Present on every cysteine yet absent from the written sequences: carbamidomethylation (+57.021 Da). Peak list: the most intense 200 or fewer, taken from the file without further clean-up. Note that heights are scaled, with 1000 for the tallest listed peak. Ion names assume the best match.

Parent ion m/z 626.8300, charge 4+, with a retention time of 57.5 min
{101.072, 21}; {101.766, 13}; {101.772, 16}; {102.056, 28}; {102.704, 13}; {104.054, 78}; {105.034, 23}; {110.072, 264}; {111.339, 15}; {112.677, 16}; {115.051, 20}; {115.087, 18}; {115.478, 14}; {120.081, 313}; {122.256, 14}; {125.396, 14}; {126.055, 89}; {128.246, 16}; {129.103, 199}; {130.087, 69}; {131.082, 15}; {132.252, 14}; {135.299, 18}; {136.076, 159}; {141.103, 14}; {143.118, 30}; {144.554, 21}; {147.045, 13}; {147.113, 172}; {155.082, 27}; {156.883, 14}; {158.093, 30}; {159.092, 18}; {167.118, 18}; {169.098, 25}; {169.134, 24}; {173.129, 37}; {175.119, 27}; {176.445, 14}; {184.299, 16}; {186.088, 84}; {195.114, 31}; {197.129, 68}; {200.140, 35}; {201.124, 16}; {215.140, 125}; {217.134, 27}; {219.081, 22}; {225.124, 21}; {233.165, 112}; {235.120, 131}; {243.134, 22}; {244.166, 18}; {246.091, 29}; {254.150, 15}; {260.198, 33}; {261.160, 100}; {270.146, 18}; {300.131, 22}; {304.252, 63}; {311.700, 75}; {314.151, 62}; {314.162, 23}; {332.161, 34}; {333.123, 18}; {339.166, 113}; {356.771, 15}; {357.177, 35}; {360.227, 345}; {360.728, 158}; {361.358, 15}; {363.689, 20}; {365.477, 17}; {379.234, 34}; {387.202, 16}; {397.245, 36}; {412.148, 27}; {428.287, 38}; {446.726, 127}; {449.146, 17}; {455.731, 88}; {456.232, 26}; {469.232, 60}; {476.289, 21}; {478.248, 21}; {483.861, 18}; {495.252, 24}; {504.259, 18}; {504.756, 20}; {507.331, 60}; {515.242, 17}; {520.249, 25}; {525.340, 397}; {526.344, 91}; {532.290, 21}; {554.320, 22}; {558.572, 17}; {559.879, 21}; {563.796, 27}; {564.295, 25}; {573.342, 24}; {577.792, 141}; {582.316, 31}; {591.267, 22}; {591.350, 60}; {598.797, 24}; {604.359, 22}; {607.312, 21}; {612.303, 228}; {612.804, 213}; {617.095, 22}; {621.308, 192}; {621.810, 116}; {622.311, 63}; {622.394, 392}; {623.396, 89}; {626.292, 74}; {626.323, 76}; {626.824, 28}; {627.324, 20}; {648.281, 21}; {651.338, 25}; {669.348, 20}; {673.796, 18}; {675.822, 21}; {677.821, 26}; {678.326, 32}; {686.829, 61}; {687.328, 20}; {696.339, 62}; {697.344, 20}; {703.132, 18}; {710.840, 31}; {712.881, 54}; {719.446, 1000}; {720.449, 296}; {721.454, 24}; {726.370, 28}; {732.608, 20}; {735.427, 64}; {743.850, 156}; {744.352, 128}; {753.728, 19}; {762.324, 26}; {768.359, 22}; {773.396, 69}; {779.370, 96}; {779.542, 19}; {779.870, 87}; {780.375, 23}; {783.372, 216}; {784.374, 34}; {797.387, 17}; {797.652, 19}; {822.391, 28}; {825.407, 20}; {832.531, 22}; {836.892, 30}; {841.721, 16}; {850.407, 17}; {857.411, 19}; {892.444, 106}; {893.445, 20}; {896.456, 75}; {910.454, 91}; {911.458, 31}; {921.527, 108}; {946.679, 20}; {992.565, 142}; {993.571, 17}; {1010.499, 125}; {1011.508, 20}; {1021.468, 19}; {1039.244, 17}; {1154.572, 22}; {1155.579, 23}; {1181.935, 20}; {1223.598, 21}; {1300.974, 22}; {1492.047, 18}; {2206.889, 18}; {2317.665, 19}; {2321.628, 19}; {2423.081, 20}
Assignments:
y1 +K: 147.113
y2 +L: 260.198
y4 +PA: 428.287
y5 +P: 525.340
y6 +P: 622.394
y6++: 311.700
y7 +P: 719.446
y7++: 360.227
y8 +L: 832.531
b2 +HP: 235.120
b4 +PH: 469.232
b5 +L: 582.316
b6 +S: 669.348
b7 +G: 726.370
b7++: 363.689
b9 +PS: 910.454
b9++: 455.731
b10++ +P: 504.259
b11 +F: 1154.572
b11++: 577.792
b12++ +S: 621.308
b13++ +M: 686.829
b14++ +N: 743.850
b15++ +A: 779.370
y1-H2O: 129.103
y1-NH3: 130.087
b3-H2O: 314.162
b6-H2O: 651.338
b9-H2O: 892.444
b9-H2O++: 446.726
b10-H2O++: 495.252
b12-H2O: 1223.598
b12-H2O++: 612.303
b13-H2O++: 677.821
a5: 554.320
int. PA-CO: 141.103
int. GP: 155.082
int. NA-CO: 158.093
int. PP-CO: 167.118
int. PA: 169.098
int. LS-CO: 173.129
int. NA: 186.088
int. PP: 195.114
int. LS: 201.124
int. SM: 219.081
int. MN: 246.091
int. NAN: 300.131
int. SPF-H2O: 314.151
int. SPF: 332.161
int. SMN: 333.123
int. GPSP: 339.166
int. PPAL: 379.234
int. PPPAL: 476.289
int. PPHLS: 532.290
int. PPPPAL: 573.342
int. PFSMNA: 648.281
immonium M: 104.054
immonium H: 110.072
immonium F: 120.081
y7++ isotope: 360.728
b9++ isotope: 456.232
b10++ isotope: 504.756
y5 isotope: 526.344
b12-H2O++ isotope: 612.804
b12++ isotope: 621.810
b12++ 2nd isotope: 622.311
y6 isotope: 623.396
b13-H2O++ isotope: 678.326
b13++ isotope: 687.328
y7 isotope: 720.449
y7 2nd isotope: 721.454
b14++ isotope: 744.352
b15++ isotope: 779.870
b15++ 2nd isotope: 780.375
b9-H2O isotope: 893.445
b9 isotope: 911.458
b11 isotope: 1155.579
Peptide call: HPPHLSGPSPFSMNANLPPPPALK at M+1 - toss-up, 55%; else HPPHLSGPSPFSMNAN[+0.9840]LPPPPALK - long shot, 35%
Organism: Homo sapiens | Neutral mass: 2503.291 Da (M+1 peak)

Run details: The sample analysed here came from Homo sapiens. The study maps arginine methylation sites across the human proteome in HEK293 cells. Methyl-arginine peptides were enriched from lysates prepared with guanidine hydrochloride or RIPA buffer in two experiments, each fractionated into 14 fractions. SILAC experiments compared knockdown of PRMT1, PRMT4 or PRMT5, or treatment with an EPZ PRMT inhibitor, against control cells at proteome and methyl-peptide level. Sample details: strain: HEK293; material: cells; fraction: 10. The peptides come from proteins digested with trypsin. Tandem mass spectra were obtained by HCD.